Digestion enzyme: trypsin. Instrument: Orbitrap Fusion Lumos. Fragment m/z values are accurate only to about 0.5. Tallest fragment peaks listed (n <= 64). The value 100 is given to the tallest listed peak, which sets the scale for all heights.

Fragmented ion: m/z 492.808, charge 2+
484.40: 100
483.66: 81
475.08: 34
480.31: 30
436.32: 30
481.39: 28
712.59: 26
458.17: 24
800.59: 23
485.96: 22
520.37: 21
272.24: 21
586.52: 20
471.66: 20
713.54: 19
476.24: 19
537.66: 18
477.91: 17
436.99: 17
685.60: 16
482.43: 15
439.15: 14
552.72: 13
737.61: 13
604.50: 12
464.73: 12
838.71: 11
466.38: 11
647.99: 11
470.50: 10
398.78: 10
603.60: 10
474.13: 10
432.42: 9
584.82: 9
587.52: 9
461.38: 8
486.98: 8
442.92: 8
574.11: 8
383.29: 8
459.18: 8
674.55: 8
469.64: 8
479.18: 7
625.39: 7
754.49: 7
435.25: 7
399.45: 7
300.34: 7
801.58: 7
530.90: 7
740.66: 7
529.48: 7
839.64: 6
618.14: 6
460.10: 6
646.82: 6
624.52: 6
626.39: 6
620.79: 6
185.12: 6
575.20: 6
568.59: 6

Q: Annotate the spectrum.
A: 586.52 y5, 685.60 y6, 436.32 y8(2+), 300.34 b3, 399.45 b4, 624.52 b6, 737.61 b7, 838.71 b8, 568.59 y5-18, 272.24 a3, 483.66 p-18(2+), 587.52 y5 13C, 839.64 b8 13C

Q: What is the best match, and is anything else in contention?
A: LGEVKPITK [0.99]

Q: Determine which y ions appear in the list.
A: y5, y6 and y8.

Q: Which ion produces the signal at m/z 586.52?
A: m/z 586.52 = y5; the last 5 residues (KPITK), charge 1+.

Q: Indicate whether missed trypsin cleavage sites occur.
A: Missed sites: 0.